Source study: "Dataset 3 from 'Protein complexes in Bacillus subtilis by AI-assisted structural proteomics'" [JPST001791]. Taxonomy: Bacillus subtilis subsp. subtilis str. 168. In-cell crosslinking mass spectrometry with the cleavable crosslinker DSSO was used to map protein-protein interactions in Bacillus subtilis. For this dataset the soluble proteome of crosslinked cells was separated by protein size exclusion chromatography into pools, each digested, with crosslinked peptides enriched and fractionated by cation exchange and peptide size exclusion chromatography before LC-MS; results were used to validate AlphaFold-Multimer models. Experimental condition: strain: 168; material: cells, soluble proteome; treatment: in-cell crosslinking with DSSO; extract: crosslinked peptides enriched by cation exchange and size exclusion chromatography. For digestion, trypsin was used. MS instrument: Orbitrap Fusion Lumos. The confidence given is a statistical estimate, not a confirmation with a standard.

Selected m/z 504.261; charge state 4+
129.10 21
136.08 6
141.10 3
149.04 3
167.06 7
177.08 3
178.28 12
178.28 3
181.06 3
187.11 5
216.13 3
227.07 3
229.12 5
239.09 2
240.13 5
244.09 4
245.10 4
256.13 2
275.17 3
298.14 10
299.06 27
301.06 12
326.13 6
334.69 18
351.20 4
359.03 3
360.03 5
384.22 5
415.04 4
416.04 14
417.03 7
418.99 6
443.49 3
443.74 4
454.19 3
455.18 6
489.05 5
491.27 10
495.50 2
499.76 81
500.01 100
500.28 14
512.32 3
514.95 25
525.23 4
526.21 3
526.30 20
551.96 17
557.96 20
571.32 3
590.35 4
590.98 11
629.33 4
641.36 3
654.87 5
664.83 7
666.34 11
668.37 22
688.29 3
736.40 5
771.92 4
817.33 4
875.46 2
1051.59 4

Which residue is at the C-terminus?
That is lysine (K).

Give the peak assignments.
275.17 = y2 | 500.28 = y4 | 571.32 = y5 | 668.37 = y6 | 334.69 = y6 2+ | 1051.59 = y10 | 526.30 = y10 2+ | 351.20 = y10 3+ | 590.35 = y11 2+ | 654.87 = y12 2+ | 736.40 = y13 2+ | 491.27 = y13 3+ | 771.92 = y14 2+ | 514.95 = y14 3+ | 557.96 = y15 3+ | 590.98 = y16 3+ | 443.49 = y16 4+ | 629.33 = y17 3+ | 244.09 = b2 | 129.10 = y1-H2O | 227.07 = b2-NH3 | 326.13 = b3-NH3 | 454.19 = b4-H2O | 455.18 = b4-NH3 | 525.23 = b5-H2O | 526.21 = b5-NH3 | 688.29 = b6-H2O | 817.33 = b7-H2O | 664.83 = b12-H2O 2+ | 499.76 = p-H2O 4+ | 500.01 = p-NH3 4+ | 216.13 = SK internal | 229.12 = VE internal | 256.13 = PAS internal | 384.22 = KPAS internal | 136.08 = imm(Y) | 443.74 = y16 4+ M+1

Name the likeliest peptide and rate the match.
QDVEAYEKPASKPAPQQK, 99%